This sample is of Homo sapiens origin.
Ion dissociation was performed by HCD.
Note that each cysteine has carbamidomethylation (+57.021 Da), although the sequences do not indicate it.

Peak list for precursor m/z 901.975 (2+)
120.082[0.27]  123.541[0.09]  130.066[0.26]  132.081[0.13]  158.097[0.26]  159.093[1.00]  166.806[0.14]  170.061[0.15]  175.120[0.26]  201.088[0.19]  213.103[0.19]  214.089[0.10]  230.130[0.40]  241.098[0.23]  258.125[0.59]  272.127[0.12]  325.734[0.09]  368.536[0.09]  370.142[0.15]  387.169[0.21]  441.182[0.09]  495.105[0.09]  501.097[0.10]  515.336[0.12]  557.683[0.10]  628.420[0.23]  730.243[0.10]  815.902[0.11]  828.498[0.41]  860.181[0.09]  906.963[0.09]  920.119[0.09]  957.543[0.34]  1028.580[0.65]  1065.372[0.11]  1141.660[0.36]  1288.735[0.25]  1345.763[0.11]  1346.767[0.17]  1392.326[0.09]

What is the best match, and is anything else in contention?
WAEAGFLAEAELLNLR 0.90

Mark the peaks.
159.093 [W immonium]; 1028.580 [y(9)]; 258.125 [b(2)]; 828.498 [y(7)]; 230.130 [a(2)]; 1141.660 [y(10)]; 957.543 [y(8)]; 120.082 [F immonium]; 175.120 [y(1)]; 1288.735 [y(11)]; 628.420 [y(5)]; 387.169 [b(3)]; 201.088 [AE internal]; 1346.767 [y(12)+i]; 515.336 [y(4)]; 272.127 [AEA internal]; 1345.763 [y(12)]

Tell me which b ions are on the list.
b2 and b3.

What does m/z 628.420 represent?
The signal at m/z 628.420 corresponds to y(5), namely the last 5 residues (LLNLR), charge 1+.

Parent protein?
Transketolase (TKT, P29401), residues 86 to 101.